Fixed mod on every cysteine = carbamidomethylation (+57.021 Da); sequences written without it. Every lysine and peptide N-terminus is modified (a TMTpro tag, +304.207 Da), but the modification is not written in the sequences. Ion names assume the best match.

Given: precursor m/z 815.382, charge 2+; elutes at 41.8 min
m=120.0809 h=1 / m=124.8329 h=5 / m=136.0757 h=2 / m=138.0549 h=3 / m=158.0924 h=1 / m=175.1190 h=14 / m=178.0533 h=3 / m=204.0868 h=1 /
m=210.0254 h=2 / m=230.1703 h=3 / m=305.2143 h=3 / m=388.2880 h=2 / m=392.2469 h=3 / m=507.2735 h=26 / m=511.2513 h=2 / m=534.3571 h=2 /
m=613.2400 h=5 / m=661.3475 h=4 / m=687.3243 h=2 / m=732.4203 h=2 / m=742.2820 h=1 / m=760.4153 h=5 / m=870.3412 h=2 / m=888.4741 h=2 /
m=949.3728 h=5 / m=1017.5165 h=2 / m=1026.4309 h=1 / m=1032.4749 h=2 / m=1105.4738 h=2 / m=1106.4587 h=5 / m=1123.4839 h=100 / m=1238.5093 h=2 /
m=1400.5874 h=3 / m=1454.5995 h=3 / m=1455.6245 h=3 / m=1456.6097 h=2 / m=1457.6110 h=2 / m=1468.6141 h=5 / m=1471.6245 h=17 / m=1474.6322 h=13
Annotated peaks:
  175.1190 y1
  613.2400 y4
  742.2820 y5
  870.3412 y6
  1026.4309 y8
  1123.4839 y9
  1238.5093 y10
  392.2469 b1
  507.2735 b2
  661.3475 b4
  760.4153 b5
  888.4741 b6
  1017.5165 b7
  158.0924 y1-NH3
  1105.4738 y9-H2O
  1106.4587 y9-NH3
  732.4203 a5
  511.2513 int PGVQE
  136.0757 immonium Y
  305.2143 cleaved tag
Match: SDPGVQECYDR, probability 99%
Modifications: only the fixed ones; Calculated monoisotopic mass: 1628.7425 Da; Bond coverage: 8 of 10; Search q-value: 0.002; Protein match: Guanine nucleotide-binding protein subunit alpha-11 (Gna11, P21278); Residues: 137-147; Neutral mass: 1628.749 Da; Cleavage: one end was not made by the enzyme; Residues whose order the peaks leave open: C8-D10

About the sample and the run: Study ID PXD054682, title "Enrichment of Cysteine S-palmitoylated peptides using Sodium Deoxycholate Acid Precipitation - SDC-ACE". Species in the dataset: Acyrthosiphon pisum and Mus musculus. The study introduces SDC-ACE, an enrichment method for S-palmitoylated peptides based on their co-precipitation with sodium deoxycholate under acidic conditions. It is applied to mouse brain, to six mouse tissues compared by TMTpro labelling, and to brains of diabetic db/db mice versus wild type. Sample details: material: tissue membrane protein fraction (pooled TMT mix of six tissues); tmt channels: kidney, heart, brain, liver, brown adipose tissue, white adipose tissue (2 replicates each), tissue mixture; extract: SDC-ACE enriched de-palmitoylated peptides; method: TMTpro labelling, high pH RP fractionation, Orbitrap Exploris 480, HCD; fraction: high pH fraction 04. Enzyme: trypsin. The data were collected using HCD fragmentation.